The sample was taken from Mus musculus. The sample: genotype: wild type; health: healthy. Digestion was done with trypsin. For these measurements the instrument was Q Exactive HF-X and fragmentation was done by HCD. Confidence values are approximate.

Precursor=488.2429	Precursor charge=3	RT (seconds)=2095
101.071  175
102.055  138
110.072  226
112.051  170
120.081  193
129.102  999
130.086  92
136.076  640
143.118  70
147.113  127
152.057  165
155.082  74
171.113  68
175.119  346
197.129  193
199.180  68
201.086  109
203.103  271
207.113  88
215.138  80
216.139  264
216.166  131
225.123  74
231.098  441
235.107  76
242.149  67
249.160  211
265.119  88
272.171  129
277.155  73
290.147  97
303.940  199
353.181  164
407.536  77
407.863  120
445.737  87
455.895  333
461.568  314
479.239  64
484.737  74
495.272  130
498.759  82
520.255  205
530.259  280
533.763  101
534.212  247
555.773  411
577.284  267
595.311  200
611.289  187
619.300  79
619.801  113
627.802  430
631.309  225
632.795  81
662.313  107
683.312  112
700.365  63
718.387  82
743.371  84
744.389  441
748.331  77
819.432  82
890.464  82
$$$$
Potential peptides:
1. (-17.03)-QLQAAERGDAHQR, 0.99
Modified residues: cyclisation to pyroglutamate on the N-terminus; Elemental formula: C59H95N23O21; Calculated mass: 1461.7073 Da; Precursor mass error: -0.3 ppm; Bonds covered: 5 of 12; Organism: Mus musculus; Residues whose order the peaks leave open: Q1-L2, E6-Q12
Annotated peaks: 175.119: y1 +R, 484.737: y8 2+, 520.255: y9 2+ +A, 555.773: y10 2+ +A, 619.801: y11 2+ +Q, 225.123: b2 +(-17.03)-QL, 353.181: b3 +Q, 611.289: y11-NH3 2+, 207.113: b2-H2O, 197.129: a2, 101.071: imm. Q, 102.055: imm. E, 110.072: imm. H